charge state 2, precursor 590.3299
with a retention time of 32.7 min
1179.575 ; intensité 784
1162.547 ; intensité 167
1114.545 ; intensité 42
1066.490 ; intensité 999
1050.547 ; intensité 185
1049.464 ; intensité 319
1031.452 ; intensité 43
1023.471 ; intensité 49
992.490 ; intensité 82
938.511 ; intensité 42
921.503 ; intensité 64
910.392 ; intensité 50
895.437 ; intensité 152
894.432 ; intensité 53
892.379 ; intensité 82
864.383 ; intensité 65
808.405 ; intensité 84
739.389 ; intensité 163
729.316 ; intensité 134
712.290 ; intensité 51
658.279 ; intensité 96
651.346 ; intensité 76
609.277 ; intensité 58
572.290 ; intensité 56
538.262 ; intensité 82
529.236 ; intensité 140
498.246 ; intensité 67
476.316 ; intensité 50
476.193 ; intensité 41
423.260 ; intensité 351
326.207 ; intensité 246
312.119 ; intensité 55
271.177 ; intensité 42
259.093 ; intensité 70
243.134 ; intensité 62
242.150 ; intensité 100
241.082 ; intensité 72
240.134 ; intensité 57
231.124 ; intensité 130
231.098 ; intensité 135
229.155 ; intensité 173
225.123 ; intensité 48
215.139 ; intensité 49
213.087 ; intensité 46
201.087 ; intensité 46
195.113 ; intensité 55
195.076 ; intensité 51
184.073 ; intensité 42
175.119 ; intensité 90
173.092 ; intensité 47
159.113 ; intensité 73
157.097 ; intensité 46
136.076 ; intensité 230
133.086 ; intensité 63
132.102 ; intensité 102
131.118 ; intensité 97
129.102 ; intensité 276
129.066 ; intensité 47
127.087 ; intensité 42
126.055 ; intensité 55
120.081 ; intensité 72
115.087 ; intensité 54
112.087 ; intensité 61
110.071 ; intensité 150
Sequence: IQYSKHPPPL (almost certain)
Calculated monoisotopic mass: 1178.6448 Da
Intensity explained: 21%
Bond coverage: 5 of 9
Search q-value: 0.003
Observed mass: 1178.645 Da
Annotated peaks: 423.260 y4 | 326.207 y3 | 136.076 imm Y | 229.155 y2 | 739.389 b6-H2O | 110.071 imm H | 132.102 y1 | 242.150 b2 | 225.123 b2-NH3 | 938.511 y8
Probably co-isolated: REQDEAYRL, charge 2, m/z 590.29; its peaks: 529.236 b4 | 651.346 y5 | 658.279 b5 | 729.316 b6 | 892.379 b7 | 894.432 y7 | 1023.471 y8

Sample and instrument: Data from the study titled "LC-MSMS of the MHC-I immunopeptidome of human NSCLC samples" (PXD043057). The biological source of the sample is Homo sapiens. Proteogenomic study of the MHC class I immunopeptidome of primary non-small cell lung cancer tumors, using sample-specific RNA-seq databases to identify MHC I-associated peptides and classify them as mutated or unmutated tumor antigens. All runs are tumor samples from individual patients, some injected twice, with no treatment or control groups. Sample conditions: material: lung tumor tissue; clinical group: non-small cell lung carcinoma; extract: MHC class I immunoprecipitation (W6/32), eluted peptides. Protease treatment was omitted before the peptides were measured. Source instrument: orbitrap.